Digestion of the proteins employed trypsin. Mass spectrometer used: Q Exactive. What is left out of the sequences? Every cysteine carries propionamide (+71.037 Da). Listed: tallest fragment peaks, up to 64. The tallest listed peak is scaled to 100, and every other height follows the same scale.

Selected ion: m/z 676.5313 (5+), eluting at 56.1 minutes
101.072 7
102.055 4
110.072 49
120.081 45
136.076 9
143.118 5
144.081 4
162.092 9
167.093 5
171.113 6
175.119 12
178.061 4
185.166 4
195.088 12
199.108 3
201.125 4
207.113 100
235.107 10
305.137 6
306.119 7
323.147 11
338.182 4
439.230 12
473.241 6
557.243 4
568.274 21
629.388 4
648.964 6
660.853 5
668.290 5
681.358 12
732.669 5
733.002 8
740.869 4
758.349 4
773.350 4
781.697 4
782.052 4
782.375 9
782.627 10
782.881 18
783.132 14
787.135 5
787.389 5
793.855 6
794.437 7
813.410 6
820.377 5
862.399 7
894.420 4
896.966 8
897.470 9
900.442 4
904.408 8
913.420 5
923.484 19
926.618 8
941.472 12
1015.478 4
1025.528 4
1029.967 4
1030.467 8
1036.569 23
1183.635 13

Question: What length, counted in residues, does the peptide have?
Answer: 30 residues in total.

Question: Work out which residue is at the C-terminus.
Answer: R, that is, arginine.

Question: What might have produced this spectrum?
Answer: SFQGHPEASPGPHDAAPLFDHFIELIETYR [confident]

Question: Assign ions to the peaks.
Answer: {"imm Q": 101.07, "imm E": 102.06, "imm H": 110.07, "imm F": 120.08, "imm Y": 136.08, "int. GH-CO": 167.09, "y1": 175.12, "int. GH": 195.09, "a2": 207.11, "b2": 235.11, "int. QGH": 323.15, "y2": 338.18, "y3": 439.23, "int. PLFD": 473.24, "b5": 557.24, "y4": 568.27, "y10++": 660.85, "y5": 681.36, "b21+++": 732.67, "b21+++ M+1": 733.00, "b22+++": 781.70, "b16++": 793.86, "y6": 794.44, "y21+++": 813.41, "b24+++": 862.40, "y14++": 896.97, "y14++ M+1": 897.47, "y7": 923.48, "y25+++": 941.47, "y17++": 1025.53, "b20++": 1029.97, "b20++ M+1": 1030.47, "y8": 1036.57, "y9": 1183.64}

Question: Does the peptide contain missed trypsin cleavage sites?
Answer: There are none.